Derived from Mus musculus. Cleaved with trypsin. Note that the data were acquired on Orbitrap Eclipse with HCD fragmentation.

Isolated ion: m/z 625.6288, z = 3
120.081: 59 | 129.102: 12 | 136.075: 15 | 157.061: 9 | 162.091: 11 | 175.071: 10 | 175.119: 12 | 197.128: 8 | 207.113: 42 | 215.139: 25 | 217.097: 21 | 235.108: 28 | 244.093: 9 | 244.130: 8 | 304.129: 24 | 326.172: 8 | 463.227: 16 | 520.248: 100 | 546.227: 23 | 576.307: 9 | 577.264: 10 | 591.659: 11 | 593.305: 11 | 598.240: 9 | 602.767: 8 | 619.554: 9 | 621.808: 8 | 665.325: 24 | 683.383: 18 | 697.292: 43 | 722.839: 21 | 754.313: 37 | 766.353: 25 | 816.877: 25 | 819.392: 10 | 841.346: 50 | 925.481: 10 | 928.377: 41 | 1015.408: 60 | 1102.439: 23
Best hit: ELTSDSSTENQGPPREK
Probability correct: 90%
Formula: C75H123N23O33 | Theoretical neutral mass: 1873.8654 Da | Precursor mass error: -0.4 ppm | Share of listed intensity explained: 20% | Bond coverage: 7 of 16 | Protein's organism: Mus musculus | Precursor neutral mass: 1873.865 Da
Ions assigned:
120.081: 59 = unknown | 129.102: 12 = y1-H2O | 136.075: 15 = unknown | 157.061: 9 = unknown | 162.091: 11 = unknown | 175.071: 10 = unknown | 175.119: 12 = unknown | 197.128: 8 = unknown | 207.113: 42 = unknown | 215.139: 25 = a2 | 217.097: 21 = unknown | 235.108: 28 = unknown | 244.093: 9 = unknown | 244.130: 8 = unknown | 304.129: 24 = unknown | 326.172: 8 = b3-H2O | 463.227: 16 = unknown | 520.248: 100 = unknown | 546.227: 23 = unknown | 576.307: 9 = unknown | 577.264: 10 = unknown | 591.659: 11 = unknown | 593.305: 11 = unknown | 598.240: 9 = unknown | 602.767: 8 = unknown | 619.554: 9 = unknown | 621.808: 8 = y11++ | 665.325: 24 = y12++ | 683.383: 18 = y6 | 697.292: 43 = unknown | 722.839: 21 = y13++ | 754.313: 37 = unknown | 766.353: 25 = y14++ | 816.877: 25 = y15++ | 819.392: 10 = unknown | 841.346: 50 = unknown | 925.481: 10 = y8 | 928.377: 41 = unknown | 1015.408: 60 = unknown | 1102.439: 23 = unknown